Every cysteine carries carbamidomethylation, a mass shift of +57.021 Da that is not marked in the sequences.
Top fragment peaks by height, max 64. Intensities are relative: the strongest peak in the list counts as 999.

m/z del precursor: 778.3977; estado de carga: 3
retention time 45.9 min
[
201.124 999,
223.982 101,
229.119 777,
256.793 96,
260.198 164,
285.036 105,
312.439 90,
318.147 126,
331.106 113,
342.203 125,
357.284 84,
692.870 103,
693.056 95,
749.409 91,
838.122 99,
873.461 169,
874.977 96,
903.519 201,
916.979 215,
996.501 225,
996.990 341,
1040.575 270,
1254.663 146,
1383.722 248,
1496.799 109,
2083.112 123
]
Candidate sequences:
1. DLICSTFLEDVHENISSILK: 90%
Calculated monoisotopic mass: 2332.1621 Da | Measured neutral mass: 2332.171 Da | Residues whose order the peaks leave open: D1-L2, C4-F7, D10-V11, E13-I18, L19-K20
Peak identities: 201.124 a2, 229.119 b2, 1040.575 y9, 1383.722 y12, 996.501 y17^2+, 903.519 y8, 260.198 y2, 1254.663 y11, 342.203 b3, 1496.799 y13

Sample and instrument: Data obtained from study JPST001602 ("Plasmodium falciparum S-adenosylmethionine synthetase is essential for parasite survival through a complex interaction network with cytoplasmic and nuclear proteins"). Conditions of this sample: organism: Plasmodium falciparum; strain: NF54; extract: streptavidin pull-down of biotinylated proteins; method: nanoLC-MS/MS Orbitrap Exploris 480 DDA positive mode. Peptides were generated by digestion with trypsin. The fragments were produced by HCD.